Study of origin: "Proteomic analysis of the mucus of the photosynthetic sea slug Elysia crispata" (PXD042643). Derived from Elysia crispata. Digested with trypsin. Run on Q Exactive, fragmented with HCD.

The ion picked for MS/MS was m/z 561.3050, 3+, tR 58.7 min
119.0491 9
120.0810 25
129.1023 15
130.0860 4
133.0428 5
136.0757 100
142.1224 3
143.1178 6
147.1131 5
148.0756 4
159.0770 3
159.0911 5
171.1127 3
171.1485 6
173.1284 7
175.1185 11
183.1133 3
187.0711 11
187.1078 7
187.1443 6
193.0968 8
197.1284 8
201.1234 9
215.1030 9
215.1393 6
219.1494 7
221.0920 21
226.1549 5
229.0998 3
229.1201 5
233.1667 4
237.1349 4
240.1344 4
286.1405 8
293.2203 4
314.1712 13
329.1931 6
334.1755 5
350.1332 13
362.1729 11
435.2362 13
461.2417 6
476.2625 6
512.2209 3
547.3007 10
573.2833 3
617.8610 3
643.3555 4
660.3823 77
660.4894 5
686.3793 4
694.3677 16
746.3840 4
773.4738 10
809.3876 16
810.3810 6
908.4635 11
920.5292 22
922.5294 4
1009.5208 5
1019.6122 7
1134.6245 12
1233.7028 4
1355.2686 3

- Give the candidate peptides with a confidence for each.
  YGEVVDVFIPKPYR
Match probability: 99%
Competing matches: none found

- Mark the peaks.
  y(1)+ at 175.1185, y(3)+ at 435.2362, y(5)+ at 660.3823, y(6)+ at 773.4738, y(7)+ at 920.5292, y(8)+ at 1019.6122, y(9)+ at 1134.6245, y(10)+ at 1233.7028, b(2)+ at 221.0920, b(3)+ at 350.1332, y(5)-NH3+ at 643.3555, a(2)+ at 193.0968, int. GE-CO at 159.0770, int. GE at 187.0711, int. VD-CO at 187.1078, int. EV-CO at 201.1234, int. VD at 215.1030, int. PK at 226.1549, int. EV at 229.1201, int. GEV at 286.1405, int. VVD at 314.1712, int. DVF at 362.1729, int. VDVF at 461.2417, Imm-F at 120.0810, Imm-Y at 136.0757